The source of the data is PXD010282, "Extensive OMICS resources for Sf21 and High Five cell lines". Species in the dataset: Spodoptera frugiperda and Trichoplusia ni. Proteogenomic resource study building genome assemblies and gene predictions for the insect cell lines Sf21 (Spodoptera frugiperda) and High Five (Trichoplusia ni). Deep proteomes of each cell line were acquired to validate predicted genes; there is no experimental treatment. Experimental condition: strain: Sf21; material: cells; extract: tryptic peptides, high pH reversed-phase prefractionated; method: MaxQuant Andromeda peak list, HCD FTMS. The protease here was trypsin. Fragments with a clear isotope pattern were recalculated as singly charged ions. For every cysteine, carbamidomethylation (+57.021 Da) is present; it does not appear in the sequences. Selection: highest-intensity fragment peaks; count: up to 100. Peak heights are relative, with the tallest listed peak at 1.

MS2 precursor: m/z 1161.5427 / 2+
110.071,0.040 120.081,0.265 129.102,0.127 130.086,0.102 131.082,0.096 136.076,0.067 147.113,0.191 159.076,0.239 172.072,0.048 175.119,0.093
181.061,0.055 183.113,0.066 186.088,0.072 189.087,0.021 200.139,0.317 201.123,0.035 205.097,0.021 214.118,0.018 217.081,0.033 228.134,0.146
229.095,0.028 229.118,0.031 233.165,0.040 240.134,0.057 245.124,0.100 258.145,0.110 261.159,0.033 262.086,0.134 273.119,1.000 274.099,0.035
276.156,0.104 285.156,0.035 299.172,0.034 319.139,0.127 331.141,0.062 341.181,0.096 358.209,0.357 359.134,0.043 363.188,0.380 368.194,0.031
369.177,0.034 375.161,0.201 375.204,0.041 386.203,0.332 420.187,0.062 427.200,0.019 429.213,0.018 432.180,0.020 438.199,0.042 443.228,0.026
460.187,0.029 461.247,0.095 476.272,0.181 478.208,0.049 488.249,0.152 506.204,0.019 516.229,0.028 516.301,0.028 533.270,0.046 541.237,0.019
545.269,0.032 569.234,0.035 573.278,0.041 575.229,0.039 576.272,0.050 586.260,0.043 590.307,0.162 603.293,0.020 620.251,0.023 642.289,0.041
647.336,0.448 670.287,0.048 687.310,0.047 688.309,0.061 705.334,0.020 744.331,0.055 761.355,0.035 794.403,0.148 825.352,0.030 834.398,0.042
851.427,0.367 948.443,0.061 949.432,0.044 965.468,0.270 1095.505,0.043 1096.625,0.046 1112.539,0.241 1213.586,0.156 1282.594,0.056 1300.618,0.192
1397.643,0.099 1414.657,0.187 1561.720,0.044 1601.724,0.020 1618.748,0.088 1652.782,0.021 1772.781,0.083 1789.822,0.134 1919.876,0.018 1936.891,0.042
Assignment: SANIFGNGFNSTFNGFGNLSEK - 0.99
Modifications: none
Precursor mass error: -0.2 ppm
Intensity explained: 77%
Cleavages seen: 18 of 21
Neutral mass: 2321.071 Da
Peak annotations:
mz,ion
120.081,immonium F
129.102,y1-H2O
130.086,y1-NH3
131.082,a2
147.113,y1
159.076,b2
172.072,int(GN)
183.113,int(LS-H2O)
186.088,int(AN)
189.087,int(ST)
200.139,int(NI-CO)
201.123,int(LS)
205.097,int(FG)
217.081,int(SE)
228.134,int(NI)
229.095,int(GNG)
233.165,int(IF-CO)
245.124,a3
258.145,y2-H2O
261.159,int(IF)
273.119,b3
276.156,y2
285.156,int(GNL)
299.172,int(ANI)
319.139,int(FGN)
358.209,a4
363.188,y3
368.194,b4-H2O
369.177,b4-NH3
375.204,int(NIF)
386.203,b4
420.187,int(TFNG)
476.272,y4
533.270,b5
647.336,y6
687.310,b7-NH3
744.331,b8-NH3
761.355,b8
794.403,y7
834.398,y8-NH3
851.427,y8
948.443,y9-NH3
965.468,y9
1095.505,y10-NH3
1112.539,y10
1213.586,y11
1282.594,y12-H2O
1300.618,y12
1397.643,y13-NH3
1414.657,y13
1561.720,y14
1601.724,y15-NH3
1618.748,y15
1772.781,y17-NH3
1789.822,y17
1936.891,y18